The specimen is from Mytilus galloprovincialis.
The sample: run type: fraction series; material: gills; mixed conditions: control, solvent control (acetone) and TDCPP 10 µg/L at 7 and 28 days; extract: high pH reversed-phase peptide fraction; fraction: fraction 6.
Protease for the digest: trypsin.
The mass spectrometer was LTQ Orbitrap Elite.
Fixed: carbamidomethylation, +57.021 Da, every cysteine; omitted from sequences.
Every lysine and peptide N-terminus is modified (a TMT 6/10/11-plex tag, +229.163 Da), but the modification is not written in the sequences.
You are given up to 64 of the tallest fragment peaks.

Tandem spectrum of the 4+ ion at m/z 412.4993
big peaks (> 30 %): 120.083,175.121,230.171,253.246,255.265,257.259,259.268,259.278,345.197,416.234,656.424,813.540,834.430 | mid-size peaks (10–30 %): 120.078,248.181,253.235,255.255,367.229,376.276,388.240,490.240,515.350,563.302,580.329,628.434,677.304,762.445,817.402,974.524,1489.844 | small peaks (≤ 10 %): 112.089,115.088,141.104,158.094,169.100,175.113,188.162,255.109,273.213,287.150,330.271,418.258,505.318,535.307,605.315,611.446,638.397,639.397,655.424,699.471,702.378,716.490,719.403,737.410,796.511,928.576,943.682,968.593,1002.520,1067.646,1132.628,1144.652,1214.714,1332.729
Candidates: {"DAFRDPALKR": 0.99}
Modifications: only the fixed ones
Bond coverage: 7 of 9
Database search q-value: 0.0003
Protein match: 60S ribosomal protein L27 (MGAL_10B017705, A0A8B6CM15)
Location: 99-108
Residues whose order the peaks leave open: P6-A7, L8-K9
Ion assignments: imm(F) = 120.08; y1-NH3+ = 158.09; y1+ = 175.12; tag ion = 230.17; b1+ = 345.20; a2+ = 388.24; b2+ = 416.23; AFRD internal = 490.24; y2-NH3+ = 515.35; a3+ = 535.31; b3+ = 563.30; y3-NH3+ = 628.43; y4-NH3+ = 699.47; b4-NH3+ = 702.38; b4+ = 719.40; b5-NH3+ = 817.40; b5+ = 834.43; y6+ = 928.58; a7+ = 974.52; b7+ = 1002.52; y7-NH3+ = 1067.65; y8-NH3+ = 1214.71